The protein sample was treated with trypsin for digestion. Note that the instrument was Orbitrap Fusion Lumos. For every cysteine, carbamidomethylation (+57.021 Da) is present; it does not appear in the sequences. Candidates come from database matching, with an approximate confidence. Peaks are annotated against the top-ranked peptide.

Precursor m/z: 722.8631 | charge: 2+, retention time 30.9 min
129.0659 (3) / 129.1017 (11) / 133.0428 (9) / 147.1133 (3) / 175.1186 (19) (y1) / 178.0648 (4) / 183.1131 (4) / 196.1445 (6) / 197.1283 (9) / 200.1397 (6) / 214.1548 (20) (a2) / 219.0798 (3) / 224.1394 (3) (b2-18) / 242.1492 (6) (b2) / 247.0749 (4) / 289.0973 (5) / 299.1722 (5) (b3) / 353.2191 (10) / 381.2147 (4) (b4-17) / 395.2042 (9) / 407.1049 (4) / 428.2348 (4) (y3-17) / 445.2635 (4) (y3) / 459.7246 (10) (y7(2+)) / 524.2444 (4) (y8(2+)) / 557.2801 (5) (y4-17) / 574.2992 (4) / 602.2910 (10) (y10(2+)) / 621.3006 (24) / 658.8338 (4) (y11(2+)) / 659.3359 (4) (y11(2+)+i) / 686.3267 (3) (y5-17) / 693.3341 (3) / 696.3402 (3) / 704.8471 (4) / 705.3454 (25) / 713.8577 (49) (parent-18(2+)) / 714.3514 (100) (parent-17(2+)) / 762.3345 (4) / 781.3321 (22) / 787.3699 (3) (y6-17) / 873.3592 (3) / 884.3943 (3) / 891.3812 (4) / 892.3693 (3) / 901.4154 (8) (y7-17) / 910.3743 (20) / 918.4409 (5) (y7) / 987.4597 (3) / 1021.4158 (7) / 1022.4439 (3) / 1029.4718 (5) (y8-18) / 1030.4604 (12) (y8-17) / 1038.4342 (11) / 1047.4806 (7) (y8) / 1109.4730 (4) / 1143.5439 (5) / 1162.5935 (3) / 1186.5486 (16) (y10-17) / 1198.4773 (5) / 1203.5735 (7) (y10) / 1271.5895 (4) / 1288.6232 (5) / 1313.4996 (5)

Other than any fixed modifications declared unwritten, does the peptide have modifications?
Nope.

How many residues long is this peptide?
Residues: 12.

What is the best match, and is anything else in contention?
QIGVENTEENRR
Match probability: 0.99

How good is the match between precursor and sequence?
Against the calculated m/z of 722.8606, the error is +3.5 ppm.